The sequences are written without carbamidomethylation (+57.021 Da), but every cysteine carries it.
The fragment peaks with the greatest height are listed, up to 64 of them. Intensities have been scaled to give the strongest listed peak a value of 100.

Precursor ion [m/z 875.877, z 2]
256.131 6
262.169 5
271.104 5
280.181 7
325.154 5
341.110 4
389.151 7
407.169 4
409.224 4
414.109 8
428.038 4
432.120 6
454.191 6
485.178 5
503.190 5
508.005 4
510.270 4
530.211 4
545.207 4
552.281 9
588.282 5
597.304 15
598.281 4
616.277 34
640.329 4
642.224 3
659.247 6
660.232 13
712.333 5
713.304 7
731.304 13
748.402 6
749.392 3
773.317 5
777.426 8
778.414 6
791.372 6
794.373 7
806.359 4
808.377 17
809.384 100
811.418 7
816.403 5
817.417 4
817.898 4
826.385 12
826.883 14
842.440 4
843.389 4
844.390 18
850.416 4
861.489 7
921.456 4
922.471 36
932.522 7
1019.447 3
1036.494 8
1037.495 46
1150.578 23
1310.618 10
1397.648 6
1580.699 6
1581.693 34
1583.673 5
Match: VS(ph)SSCLDLPDSTEEK(+4)
Assignment confidence: uncertain, 60%
Other contenders: VSS(ph)SCLDLPDSTEEK(+4) (outside chance, 35%)
Same sequence; the site is what is uncertain.
Protein match: Regulation of nuclear pre-mRNA domain-containing protein 2 (RPRD2, Q5VT52); Residues: 1067-1081; Measured neutral mass: 1749.739 Da
Marked peaks (first sequence):
b(3)-H3PO4: 256.131
y(2)-H2O: 262.169
y(2): 280.181
int. CLD: 389.151
y(3): 409.224
b(5)-H3PO4: 503.190
y(4): 510.270
int. PDSTE: 530.211
y(5): 597.304
b(6)-H3PO4: 616.277
y(6): 712.333
b(7)-H3PO4: 731.304
y(7)-H2O: 791.372
y(7): 809.384
prec-H3PO4++: 826.883
b(8)-H3PO4: 844.390
y(8): 922.471
y(9): 1037.495
y(10): 1150.578
y(11): 1310.618
y(12): 1397.648

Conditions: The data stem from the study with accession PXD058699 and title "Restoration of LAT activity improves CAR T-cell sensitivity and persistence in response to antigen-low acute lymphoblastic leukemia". Sample species: Homo sapiens. The sample: strain: Jurkat (CD22BBz CAR clone) co-incubated with NALM6; material: cells; time: 15 min co-incubation; extract: phosphopeptides (TiO2 and Fe-NTA enrichment); fraction: high pH fraction 6. The digest was prepared with trypsin. Spectra were acquired by HCD fragmentation; the instrument was Q Exactive HF-X.